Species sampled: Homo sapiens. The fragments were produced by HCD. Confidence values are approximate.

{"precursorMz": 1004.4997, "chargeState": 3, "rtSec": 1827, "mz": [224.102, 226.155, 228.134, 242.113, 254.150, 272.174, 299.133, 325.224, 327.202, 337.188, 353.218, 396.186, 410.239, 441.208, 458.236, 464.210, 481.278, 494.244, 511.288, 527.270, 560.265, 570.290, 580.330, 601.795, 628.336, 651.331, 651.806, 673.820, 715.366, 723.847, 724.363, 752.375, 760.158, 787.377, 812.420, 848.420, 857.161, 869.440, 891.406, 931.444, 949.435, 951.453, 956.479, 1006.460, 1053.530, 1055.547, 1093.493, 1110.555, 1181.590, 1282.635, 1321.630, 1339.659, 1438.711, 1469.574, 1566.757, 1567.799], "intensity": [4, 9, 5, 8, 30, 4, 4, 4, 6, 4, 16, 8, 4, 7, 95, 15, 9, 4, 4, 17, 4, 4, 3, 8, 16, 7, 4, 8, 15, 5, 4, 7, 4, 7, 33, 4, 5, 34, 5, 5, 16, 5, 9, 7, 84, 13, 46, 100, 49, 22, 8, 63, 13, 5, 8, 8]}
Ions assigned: y4 458.24, y6 628.34, y7 715.37, y8 812.42, y9 869.44, y10 956.48, y11 1053.53, y11(2+) 527.27, y12 1110.56, y13 1181.59, y14 1282.64, y15 1339.66, y16 1438.71, y18 1566.76, b3 242.11, b5 396.19, b12 1093.49, b15(2+) 673.82, b18(2+) 787.38, b22(2+) 951.45, y4-17 441.21, y15-18 1321.63, b3-18 224.10, int. VGA 228.13, int. PGV 254.15, int. GPSG 299.13, int. VVGA 327.20, int. PGVV 353.22, int. PGVVG 410.24, int. PPGPD 464.21, int. PGVVGA 481.28
Best hit: SGPPGPDGNKGEPGVVGAVGTAGPSGPSGLPGER, probability 0.99
PTMs: none | Theoretical neutral mass: 3010.4744 Da | Precursor mass error: +0.9 ppm | Bonds covered: 17 of 33 | Neutral mass: 3010.477 Da | Residues the ladder does not order: S1-P3, P4-G5, P6-E12, P13-V15, G17-A18, G29-L30, P31-R34